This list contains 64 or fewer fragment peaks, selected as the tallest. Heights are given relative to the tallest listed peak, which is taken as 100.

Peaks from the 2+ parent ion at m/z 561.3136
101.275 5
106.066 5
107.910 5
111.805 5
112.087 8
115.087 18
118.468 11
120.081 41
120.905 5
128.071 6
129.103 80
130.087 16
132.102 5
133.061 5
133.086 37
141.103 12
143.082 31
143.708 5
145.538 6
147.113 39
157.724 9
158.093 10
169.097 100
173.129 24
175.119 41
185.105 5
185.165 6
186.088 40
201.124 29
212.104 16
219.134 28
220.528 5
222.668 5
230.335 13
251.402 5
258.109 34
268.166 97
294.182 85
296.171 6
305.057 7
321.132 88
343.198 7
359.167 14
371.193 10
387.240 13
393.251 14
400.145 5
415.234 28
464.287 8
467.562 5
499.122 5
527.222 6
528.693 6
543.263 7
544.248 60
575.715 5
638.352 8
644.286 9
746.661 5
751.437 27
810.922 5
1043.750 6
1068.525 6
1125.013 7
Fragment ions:
147.11 → y1+
638.35 → y5+
751.44 → y6+
143.08 → b2+
258.11 → b3+
371.19 → b4+
129.10 → y1-H2O+
130.09 → y1-NH3+
115.09 → a2+
343.20 → a4+
120.08 → immonium F
Candidates, best first: {"AADLIKDFTK": "fairly confident, 95%"}
Modified residues: none
Molecular formula: C51H84N12O16
Monoisotopic mass: 1120.6128 Da
Bonds covered: 5 of 9
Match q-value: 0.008
Protein's organism: Mus musculus
Precursor neutral mass: 1120.613 Da
Order not fixed by the main ion series: K6-T9

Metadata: The sample was sourced from Mus musculus. The peptides come from proteins digested with trypsin. Acquisition instrument: Q Exactive HF. The software merged each recognised isotope cluster into one peak at charge 1.